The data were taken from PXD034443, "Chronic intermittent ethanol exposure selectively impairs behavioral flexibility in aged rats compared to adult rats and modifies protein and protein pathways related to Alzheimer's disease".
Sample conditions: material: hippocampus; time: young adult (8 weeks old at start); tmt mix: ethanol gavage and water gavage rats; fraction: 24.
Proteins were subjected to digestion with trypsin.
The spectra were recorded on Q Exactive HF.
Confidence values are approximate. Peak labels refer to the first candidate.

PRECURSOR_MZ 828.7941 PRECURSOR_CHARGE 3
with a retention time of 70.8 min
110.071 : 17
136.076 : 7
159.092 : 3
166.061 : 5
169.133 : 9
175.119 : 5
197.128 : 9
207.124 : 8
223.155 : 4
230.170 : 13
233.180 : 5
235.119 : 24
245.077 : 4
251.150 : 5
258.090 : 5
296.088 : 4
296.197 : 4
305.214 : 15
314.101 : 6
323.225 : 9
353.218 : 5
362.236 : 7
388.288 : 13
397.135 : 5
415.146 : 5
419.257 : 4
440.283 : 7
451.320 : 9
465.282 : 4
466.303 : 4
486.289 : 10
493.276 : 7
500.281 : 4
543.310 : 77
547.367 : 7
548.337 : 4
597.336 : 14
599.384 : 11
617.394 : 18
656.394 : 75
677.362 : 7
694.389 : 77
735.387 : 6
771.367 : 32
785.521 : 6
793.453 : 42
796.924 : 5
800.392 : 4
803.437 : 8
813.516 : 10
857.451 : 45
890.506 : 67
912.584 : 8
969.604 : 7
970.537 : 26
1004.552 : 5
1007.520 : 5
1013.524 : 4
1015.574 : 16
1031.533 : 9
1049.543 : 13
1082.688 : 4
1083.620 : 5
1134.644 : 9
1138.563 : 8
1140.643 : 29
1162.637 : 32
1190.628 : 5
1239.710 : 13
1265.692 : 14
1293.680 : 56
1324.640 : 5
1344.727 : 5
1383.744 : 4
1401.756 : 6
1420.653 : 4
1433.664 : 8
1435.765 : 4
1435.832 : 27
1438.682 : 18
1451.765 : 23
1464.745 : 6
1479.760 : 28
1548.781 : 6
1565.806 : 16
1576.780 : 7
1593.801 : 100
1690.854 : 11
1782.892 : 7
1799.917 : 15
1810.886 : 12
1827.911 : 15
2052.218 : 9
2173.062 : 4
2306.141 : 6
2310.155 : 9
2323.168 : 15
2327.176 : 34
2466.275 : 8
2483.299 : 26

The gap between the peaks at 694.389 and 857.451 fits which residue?
Delta = 163.062; match: tyrosine (Y) (residue mass 163.063).

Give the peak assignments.
y(1) = 175.119, y(4) = 500.281, y(5) = 597.336, y(6) = 694.389, y(7) = 857.451, y(8) = 970.537, y(9) = 1083.620, y(10) = 1140.643, y(11) = 1239.710, y(13) = 1435.832, y(16) = 2052.218, b(2) = 245.077, b(7) = 1049.543, b(10) = 1344.727, b(11) = 1401.756, y(6)-NH3 = 677.362, b(3)-H2O = 314.101, b(4)-H2O = 415.146, b(7)-H2O = 1031.533, b(11)-H2O = 1383.744, internal-PVV = 296.197, internal-PVVG = 353.218, internal-PVVGI = 466.303, internal-PSK(tmtpro)-H2O = 599.384, internal-PSK(tmtpro) = 617.394, internal-PSK(tmtpro)PV = 813.516, internal-PSK(tmtpro)PVV = 912.584, immonium Y = 136.076, cleaved tag = 305.214

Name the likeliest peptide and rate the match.
EDSTPSK(tmtpro)PVVGIIYPPPEVR
Estimated confidence: confident

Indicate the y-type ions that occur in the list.
y1, y4, y5, y6, y7, y8, y9, y10, y11, y13 and y16.

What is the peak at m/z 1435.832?
The annotation at m/z 1435.832 is y(13), which stands for the last 13 residues (PVVGIIYPPPEVR), charge 1+.

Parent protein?
Splicing factor 3A subunit 1 (Sf3a1, D3ZQM0), residues 31 to 50.

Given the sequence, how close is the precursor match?
Error in ppm: +0.3 (calculated m/z 828.7938).